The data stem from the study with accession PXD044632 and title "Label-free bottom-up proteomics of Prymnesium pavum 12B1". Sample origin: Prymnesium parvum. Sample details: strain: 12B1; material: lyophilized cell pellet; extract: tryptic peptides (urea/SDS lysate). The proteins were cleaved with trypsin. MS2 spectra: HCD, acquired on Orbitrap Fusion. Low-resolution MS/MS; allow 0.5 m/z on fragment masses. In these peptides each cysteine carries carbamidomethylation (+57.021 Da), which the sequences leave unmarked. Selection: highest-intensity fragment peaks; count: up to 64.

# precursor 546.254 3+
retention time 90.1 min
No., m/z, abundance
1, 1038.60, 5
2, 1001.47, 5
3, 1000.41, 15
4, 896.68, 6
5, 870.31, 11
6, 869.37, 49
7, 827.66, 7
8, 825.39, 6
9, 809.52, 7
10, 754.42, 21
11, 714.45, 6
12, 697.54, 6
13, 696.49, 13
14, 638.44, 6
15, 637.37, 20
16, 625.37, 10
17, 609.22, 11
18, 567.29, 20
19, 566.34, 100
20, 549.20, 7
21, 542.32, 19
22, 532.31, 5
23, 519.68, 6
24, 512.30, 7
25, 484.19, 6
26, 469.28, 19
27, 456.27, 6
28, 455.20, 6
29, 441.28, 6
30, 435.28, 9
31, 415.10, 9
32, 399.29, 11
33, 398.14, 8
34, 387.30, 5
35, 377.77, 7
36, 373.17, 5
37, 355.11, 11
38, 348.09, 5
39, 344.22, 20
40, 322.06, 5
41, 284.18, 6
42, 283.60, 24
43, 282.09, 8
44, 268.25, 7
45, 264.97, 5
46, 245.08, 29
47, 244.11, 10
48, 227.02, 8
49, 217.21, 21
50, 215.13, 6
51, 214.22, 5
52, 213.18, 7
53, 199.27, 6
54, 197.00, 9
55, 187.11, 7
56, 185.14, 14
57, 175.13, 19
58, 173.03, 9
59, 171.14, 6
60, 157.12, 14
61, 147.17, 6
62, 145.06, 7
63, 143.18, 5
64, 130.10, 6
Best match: FLHGSPDDMAPFFR (99%)
Modified residues: none; Elemental formula: C76H105N19O20S; Calculated monoisotopic mass: 1635.7504 Da; Backbone bonds with an ion: 9 of 13; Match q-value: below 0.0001; From protein: RNA helicase (AB1Y20_000349, A0AB34K638); Organism: Prymnesium parvum; Order not fixed by the main ion series: F1-H3, P6-D7
Explained peaks: 157.12 is y1-H2O; 175.13 is y1; 283.60 is y4²⁺; 377.77 is b7²⁺; 398.14 is b3; 435.28 is b8²⁺; 455.20 is b4; 469.28 is y3; 542.32 is b5; 566.34 is y4; 567.29 is y4 M+1; 637.37 is y5; 638.44 is y5 M+1; 754.42 is b7; 869.37 is b8; 870.31 is b8 M+1; 1000.41 is b9; 1001.47 is b9 M+1